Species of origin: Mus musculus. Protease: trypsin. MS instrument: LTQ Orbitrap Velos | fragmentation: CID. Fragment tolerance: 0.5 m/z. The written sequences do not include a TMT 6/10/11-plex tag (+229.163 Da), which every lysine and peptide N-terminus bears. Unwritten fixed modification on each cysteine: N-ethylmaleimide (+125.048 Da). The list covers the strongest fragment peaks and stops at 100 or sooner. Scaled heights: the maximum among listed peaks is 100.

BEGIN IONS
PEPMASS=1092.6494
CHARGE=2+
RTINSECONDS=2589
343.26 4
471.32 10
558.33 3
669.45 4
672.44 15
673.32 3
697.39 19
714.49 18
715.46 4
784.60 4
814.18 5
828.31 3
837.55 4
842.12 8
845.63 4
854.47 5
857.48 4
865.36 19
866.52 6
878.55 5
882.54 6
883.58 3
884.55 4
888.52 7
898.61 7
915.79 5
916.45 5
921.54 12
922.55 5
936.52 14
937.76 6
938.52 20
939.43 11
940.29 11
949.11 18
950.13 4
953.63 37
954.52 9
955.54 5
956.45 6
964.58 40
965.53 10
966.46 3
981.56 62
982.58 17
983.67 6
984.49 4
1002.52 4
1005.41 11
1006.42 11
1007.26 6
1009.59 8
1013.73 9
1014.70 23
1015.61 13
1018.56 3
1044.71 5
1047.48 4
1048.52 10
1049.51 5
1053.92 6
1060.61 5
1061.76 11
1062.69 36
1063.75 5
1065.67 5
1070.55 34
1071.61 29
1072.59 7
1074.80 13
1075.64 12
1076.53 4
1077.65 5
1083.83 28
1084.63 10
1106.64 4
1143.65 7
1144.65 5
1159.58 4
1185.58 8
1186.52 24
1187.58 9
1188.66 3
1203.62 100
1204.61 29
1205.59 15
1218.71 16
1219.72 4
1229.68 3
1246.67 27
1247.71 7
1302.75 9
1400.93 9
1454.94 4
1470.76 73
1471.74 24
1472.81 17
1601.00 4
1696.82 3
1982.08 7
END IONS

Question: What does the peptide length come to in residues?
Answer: Residues: 19.

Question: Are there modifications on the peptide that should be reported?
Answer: No.

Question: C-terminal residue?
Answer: Arginine, written R.

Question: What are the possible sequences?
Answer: LQSRPAVPPAPGPGQLTLR - high, 99%

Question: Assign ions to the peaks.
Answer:
* 938.52 = y9
* 1009.59 = y10
* 1106.64 = y11
* 1203.62 = y12
* 1302.75 = y13
* 1470.76 = y15
* 857.48 = y17^2
* 343.26 = b1
* 471.32 = b2
* 558.33 = b3
* 714.49 = b4
* 882.54 = b6
* 981.56 = b7
* 1246.67 = b10
* 672.44 = b11^2
* 949.11 = b17^2
* 669.45 = y6-18
* 1185.58 = y12-18
* 1186.52 = y12-17
* 1696.82 = y17-17
* 697.39 = b4-17
* 865.36 = b6-17
* 964.58 = b7-17
* 1060.61 = b8-18
* 1229.68 = b10-17
* 854.47 = a6
* 953.63 = a7
* 1218.71 = a10
* 921.54 = y18^2 or y9-17
* 1083.83 = precursor-18^2
* 715.46 = b4 iso1
* 866.52 = b6-17 iso1
* 883.58 = b6 iso1
* 939.43 = y9 iso1
* 965.53 = b7-17 iso1
* 982.58 = b7 iso1
* 1187.58 = y12-17 iso1
* 1204.61 = y12 iso1
* 1247.71 = b10 iso1
* 1471.74 = y15 iso1

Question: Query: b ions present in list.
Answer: b1, b2, b3, b4, b6, b7, b10, b11 and b17.

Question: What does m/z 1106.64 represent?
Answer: It is y11 at m/z 1106.64: the last 11 residues (PAPGPGQLTLR), charge 1+.

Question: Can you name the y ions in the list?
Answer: y9, y10, y11, y12, y13, y15 and y17.

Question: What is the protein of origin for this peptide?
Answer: Synaptic vesicle membrane protein VAT-1 homolog (Vat1, Q62465), residues 77 to 95.